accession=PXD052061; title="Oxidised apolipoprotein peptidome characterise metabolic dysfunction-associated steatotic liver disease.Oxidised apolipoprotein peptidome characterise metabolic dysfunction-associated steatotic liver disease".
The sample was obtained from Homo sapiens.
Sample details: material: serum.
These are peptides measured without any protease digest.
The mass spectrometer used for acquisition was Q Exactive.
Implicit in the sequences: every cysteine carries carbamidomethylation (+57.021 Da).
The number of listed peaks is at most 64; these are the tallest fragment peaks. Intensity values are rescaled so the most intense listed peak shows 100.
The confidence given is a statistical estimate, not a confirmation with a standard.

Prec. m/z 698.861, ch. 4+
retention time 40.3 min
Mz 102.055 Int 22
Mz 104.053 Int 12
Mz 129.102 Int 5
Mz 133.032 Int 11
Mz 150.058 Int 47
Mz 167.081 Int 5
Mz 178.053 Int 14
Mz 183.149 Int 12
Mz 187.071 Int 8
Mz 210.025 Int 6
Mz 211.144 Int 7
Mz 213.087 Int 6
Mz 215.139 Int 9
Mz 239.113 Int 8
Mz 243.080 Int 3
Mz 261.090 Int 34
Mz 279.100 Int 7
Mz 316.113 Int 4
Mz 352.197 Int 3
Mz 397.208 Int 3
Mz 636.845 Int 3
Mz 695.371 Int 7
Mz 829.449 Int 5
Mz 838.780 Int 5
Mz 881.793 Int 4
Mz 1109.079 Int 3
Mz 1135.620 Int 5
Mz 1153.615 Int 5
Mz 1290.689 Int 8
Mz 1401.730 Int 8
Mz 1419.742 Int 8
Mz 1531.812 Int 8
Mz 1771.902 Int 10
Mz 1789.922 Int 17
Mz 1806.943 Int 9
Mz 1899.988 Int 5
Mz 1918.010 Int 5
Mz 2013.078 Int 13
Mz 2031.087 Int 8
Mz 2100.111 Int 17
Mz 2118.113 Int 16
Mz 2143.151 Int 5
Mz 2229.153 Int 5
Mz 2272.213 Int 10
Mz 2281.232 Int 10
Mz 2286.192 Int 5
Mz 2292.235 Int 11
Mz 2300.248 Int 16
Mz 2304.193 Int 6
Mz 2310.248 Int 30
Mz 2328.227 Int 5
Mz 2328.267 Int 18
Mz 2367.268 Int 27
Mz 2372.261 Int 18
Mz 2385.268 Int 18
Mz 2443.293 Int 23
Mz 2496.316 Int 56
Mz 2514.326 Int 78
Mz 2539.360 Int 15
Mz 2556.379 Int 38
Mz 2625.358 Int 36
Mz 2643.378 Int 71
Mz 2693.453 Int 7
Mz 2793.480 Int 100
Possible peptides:
1. ELQEGARQKLHELQEKLSPLGEEM (confidence 90%)
Matched intensity: 63%
Protein match: Apolipoprotein A-I (APOA1, P02647)
Protein positions: 149-172
Taxon: Homo sapiens
Precursor neutral mass: 2791.415 Da
Residues the ladder does not order: E1-L10, L13-E15, P19-L20
Peak labels: 150.058 y1 | 279.100 y2 | 1153.615 b10 | 1290.689 b11 | 1419.742 b12 | 1789.922 b15 | 1918.010 b16 | 2031.087 b17 | 2118.113 b18 | 2328.267 b20 | 2385.268 b21 | 2514.326 b22 | 838.780 b22(3+) | 2643.378 b23 | 881.793 b23(3+) | 261.090 y2-18 | 1135.620 b10-18 | 636.845 b11-18(2+) | 1401.730 b12-18 | 1771.902 b15-18 | 1899.988 b16-18 | 2013.078 b17-18 | 2100.111 b18-18 | 2310.248 b20-18 | 2367.268 b21-18 | 2496.316 b22-18 | 2625.358 b23-18 | 102.055 a1 | 215.139 a2 | 183.149 int PL-28 | 187.071 int EG | 211.144 int PL | 316.113 int GEE | 397.208 int PLGE | 104.053 immonium M